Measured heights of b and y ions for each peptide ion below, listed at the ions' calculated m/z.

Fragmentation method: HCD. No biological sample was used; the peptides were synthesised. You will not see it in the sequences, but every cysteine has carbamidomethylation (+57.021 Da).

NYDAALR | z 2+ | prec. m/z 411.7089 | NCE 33
175.119 50 y1
278.114 6 b2
288.203 20 y2
359.240 30 y3
393.140 2 b3
430.277 96 y4
545.304 100 y5
708.367 12 y6

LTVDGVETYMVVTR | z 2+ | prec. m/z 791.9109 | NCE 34
175.119 50 y1
215.139 23 b2
314.207 19 b3
429.234 40 b4
486.256 100 b5
585.324 79 b6
714.367 74 b7
815.415 12 b8

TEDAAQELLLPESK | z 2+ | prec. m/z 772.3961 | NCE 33
147.113 11 y1
231.098 17 b2
234.145 28 y2
346.124 27 b3
363.187 3 y3
417.162 9 b4
460.240 100 y4
488.199 4 b5
573.324 22 y5
686.408 10 y6
745.300 3 b7
799.492 10 y7
858.384 5 b8
928.535 12 y8
1056.594 8 y9
1127.631 10 y10
1313.695 8 y12

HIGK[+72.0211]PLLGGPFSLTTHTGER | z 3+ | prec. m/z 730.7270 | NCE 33
175.119 21 y1
251.150 45 b2
254.648 8 b4^2
300.148 10 y5^2
303.174 31 b5^2
304.162 4 y2
308.172 6 b3
350.672 6 y6^2
359.716 12 b6^2
361.183 15 y3
401.196 11 y7^2
416.258 10 b7^2
444.769 12 b8^2
457.738 3 y8^2
462.231 29 y4
473.279 10 b9^2
501.254 10 y9^2
508.288 74 b4
521.806 10 b10^2
599.290 38 y5
605.341 4 b5
623.315 11 y11^2
638.856 4 b12^2
651.826 9 y12^2
680.336 11 y13^2
700.337 52 y6
718.425 33 b6
736.878 15 y14^2
801.385 100 y7
831.509 24 b7
841.947 51 y16^2
888.530 21 b8
914.469 37 y8
942.005 3 y17^2
945.552 99 b9
970.515 6 y18^2
1001.501 62 y9
1008.531 7 b19^2
1148.569 29 y10
1189.673 7 b11
1245.622 29 y11
1276.705 7 b12
1302.644 19 y12
1359.665 63 y13
1472.749 18 y14
1682.886 9 y16

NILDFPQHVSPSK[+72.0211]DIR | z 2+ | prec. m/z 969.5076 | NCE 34
175.119 29 y1
228.134 58 b2
288.203 100 y2
341.218 12 b3
456.245 20 b4
555.799 17 y9^2
603.314 8 b5
668.354 16 y11^2
690.378 6 y5
741.889 20 y12^2
787.431 35 y6
855.944 7 y14^2
874.463 98 y7
965.484 6 b8
973.531 50 y8
1064.552 9 b9
1110.590 50 y9
1151.584 6 b10
1238.649 20 y10
1335.702 99 y11
1482.770 11 y12
1597.797 20 y13
1650.812 8 b14
1710.881 10 y14

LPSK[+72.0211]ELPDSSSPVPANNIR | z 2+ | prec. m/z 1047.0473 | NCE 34
175.119 18 y1
211.144 6 b2
288.203 6 y2
298.176 3 b3
402.246 4 y3
498.292 9 b4
627.335 39 b5
684.379 39 y6
740.419 11 b6
880.500 14 y8
967.532 9 y9
1054.564 9 y10
1141.596 25 y11
1256.623 7 y12
1353.676 100 y13
1466.760 17 y14
1595.802 5 y15
1882.950 4 y17

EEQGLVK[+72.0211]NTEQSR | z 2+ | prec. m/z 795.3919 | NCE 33
175.119 25 y1
259.092 9 b2
262.151 3 y2
387.151 4 b3
390.210 9 y3
444.173 6 b4
467.733 2 y7^2
517.267 3 y8^2
519.252 10 y4
557.257 7 b5
620.300 17 y5
656.325 2 b6
734.343 46 y6
934.459 100 y7
1033.527 76 y8
1146.611 14 y9
1203.633 43 y10
1331.691 5 y11

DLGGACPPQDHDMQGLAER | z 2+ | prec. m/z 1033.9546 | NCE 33
175.119 17 y1
229.118 4 b2
286.140 5 b3
343.161 15 b4
375.199 9 y3
414.198 21 b5
545.304 9 y5
574.229 5 b6
673.363 6 y6
698.817 30 y12^2
747.344 100 y13^2
804.403 30 y7
827.359 9 y14^2
919.430 18 y8
919.899 5 y17^2
1056.489 45 y9
1171.516 14 y10
1299.575 4 y11
1396.627 35 y12
1493.680 50 y13
1653.711 7 y14

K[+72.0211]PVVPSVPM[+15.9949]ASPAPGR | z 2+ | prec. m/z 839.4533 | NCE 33
175.119 9 y1
298.176 24 b2
329.193 4 y3
397.245 100 b3
450.224 4 y9^2
496.313 40 b4
497.283 5 y5
584.315 2 y6
591.800 3 y12^2
641.335 3 y13^2
655.352 3 y7
779.466 2 b7
899.440 17 y9
1085.541 3 y11
1182.594 77 y12
1281.662 8 y13
1380.730 7 y14
1477.783 3 y15

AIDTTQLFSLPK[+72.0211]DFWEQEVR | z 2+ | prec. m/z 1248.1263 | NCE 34
175.119 20 y1
185.128 10 b2
274.187 21 y2
300.155 12 b3
401.203 9 b4
403.230 7 y3
502.251 4 b5
531.289 24 y4
630.309 11 b6
660.331 6 y5
743.393 7 b7
846.410 11 y6
993.479 42 y7
1108.506 10 y8
1405.675 100 y10
1518.759 13 y11
1605.791 21 y12
1752.859 10 y13

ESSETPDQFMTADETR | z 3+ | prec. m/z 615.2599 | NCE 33
175.119 51 y1
217.082 21 b2
276.167 24 y2
405.209 30 y3
520.236 25 y4
534.204 10 b5
591.273 45 y5
607.261 17 y10^2
655.788 6 y11^2
692.321 100 y6
823.361 61 y7
874.342 7 b8
970.430 24 y8
1098.488 6 y9